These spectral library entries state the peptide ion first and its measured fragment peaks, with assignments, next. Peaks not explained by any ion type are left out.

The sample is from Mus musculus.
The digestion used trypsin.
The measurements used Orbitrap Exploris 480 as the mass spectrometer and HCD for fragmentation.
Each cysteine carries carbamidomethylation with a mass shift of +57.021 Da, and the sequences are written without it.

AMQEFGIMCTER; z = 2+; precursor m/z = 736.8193
120.081(100.0%) immonium F,
175.090(22.5%) a2,
175.119(22.4%) y1,
203.084(11.0%) b2,
331.142(7.9%) b3,
460.186(8.9%) b4,
565.239(19.3%) y4,
626.775(14.4%) y10-H2O^2,
696.278(41.5%) y5,
809.364(13.2%) y6,
866.384(63.9%) y7,
1013.452(55.8%) y8,
1142.496(38.5%) y9,
1253.533(10.6%) y10-NH3,
1254.538(10.7%) y10-NH3 13C,
1270.555(11.8%) y10
Assignment confidence: almost certain

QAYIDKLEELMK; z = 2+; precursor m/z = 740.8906
129.102(74.0%) y1-H2O,
130.086(42.2%) y1-NH3,
136.076(100.0%) immonium Y,
147.113(72.7%) y1,
172.108(47.4%) a2,
182.092(33.0%) b2-H2O,
183.077(10.8%) b2-NH3,
200.103(46.6%) b2,
243.135(8.9%) internal LE,
244.130(13.7%) internal DK,
278.153(50.4%) y2,
345.154(18.9%) b3-H2O,
346.139(16.4%) b3-NH3,
363.166(48.2%) b3,
391.240(16.6%) y3,
392.182(8.7%) internal YID,
459.223(8.9%) b4-NH3,
520.280(23.5%) y4,
559.807(9.8%) y9^2,
573.265(21.1%) b5-H2O,
574.254(9.2%) b5-NH3,
641.345(14.9%) y10^2,
649.322(25.1%) y5,
676.853(8.6%) y11^2,
701.357(9.1%) b6-H2O,
731.883(40.1%) p-H2O^2,
732.379(59.9%) p-NH3^2,
744.399(8.3%) y6-H2O,
762.405(37.3%) y6,
890.502(37.1%) y7,
1005.529(80.2%) y8,
1072.529(9.3%) b9-H2O,
1073.518(16.4%) b9-NH3,
1118.610(39.8%) y9,
1281.675(31.9%) y10
Assignment confidence: almost certain

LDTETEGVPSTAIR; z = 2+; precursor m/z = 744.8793
175.119(11.5%) y1,
185.091(2.9%) internal PS,
187.072(2.0%) internal EG,
199.071(2.6%) internal DT-H2O,
201.123(5.1%) a2,
203.103(6.2%) internal TE-CO,
213.087(9.0%) internal TE-H2O,
217.081(4.3%) internal DT,
229.118(16.9%) b2,
231.097(16.5%) internal TE,
286.140(3.7%) internal EGV,
288.119(4.4%) internal TEG,
288.204(1.9%) y2,
312.155(7.3%) b3-H2O,
314.133(4.8%) internal TET-H2O,
328.115(4.4%) internal DTE-H2O,
330.165(9.2%) b3,
332.144(3.7%) internal TET,
346.125(2.6%) internal DTE,
357.176(5.1%) internal PSTA,
359.241(1.9%) y3,
441.196(5.8%) b4-H2O,
447.173(1.8%) internal DTET,
459.210(2.6%) b4,
542.243(3.4%) b5-H2O,
547.320(2.1%) y5,
560.258(2.7%) b5,
627.351(5.6%) y6-NH3,
644.372(100.0%) y6,
671.295(1.8%) b6-H2O,
728.303(3.7%) b7-H2O,
800.462(44.3%) y8,
827.375(5.4%) b8-H2O,
911.497(2.6%) y9-H2O,
929.505(25.6%) y9,
1030.552(33.3%) y10,
1141.573(2.0%) y11-H2O,
1159.592(6.4%) y11,
1260.647(3.6%) y12,
1375.675(2.4%) y13
Assignment confidence: almost certain

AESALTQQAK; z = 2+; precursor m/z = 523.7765
129.102(34.2%) y1-H2O,
130.086(12.3%) y1-NH3,
131.081(14.7%) internal SA-CO,
147.113(30.8%) y1,
157.134(3.7%) internal AL-CO,
159.076(10.8%) internal SA,
173.092(100.0%) a2,
185.127(3.2%) internal AL,
199.071(7.7%) internal ES-H2O,
201.087(65.0%) b2,
212.103(3.7%) internal TQ-H2O,
215.138(4.2%) internal LT,
217.081(5.5%) internal ES,
218.150(11.7%) y2,
230.113(11.6%) internal TQ,
254.149(5.3%) internal SAL-H2O,
257.124(5.3%) internal QQ,
270.107(24.8%) b3-H2O,
272.158(8.6%) internal SAL,
288.118(15.8%) b3,
325.187(5.1%) internal LTQ-H2O,
328.199(9.1%) y3-H2O,
329.183(14.8%) y3-NH3,
341.144(14.7%) b4-H2O,
343.198(3.7%) internal LTQ,
344.702(3.1%) y6^2,
346.209(17.7%) y3,
358.172(11.0%) internal TQQ,
371.216(4.2%) y7-H2O^2,
373.206(5.9%) internal SALT,
429.207(5.8%) internal TQQA,
456.258(8.7%) y4-H2O,
457.239(17.2%) y4-NH3,
471.254(3.1%) internal LTQQ,
474.267(17.2%) y4,
558.288(4.4%) y5-NH3,
575.314(69.0%) y5,
670.389(4.4%) y6-H2O,
688.398(47.6%) y6,
759.433(19.0%) y7,
846.467(68.4%) y8,
957.499(3.0%) y9-H2O
Assignment confidence: almost certain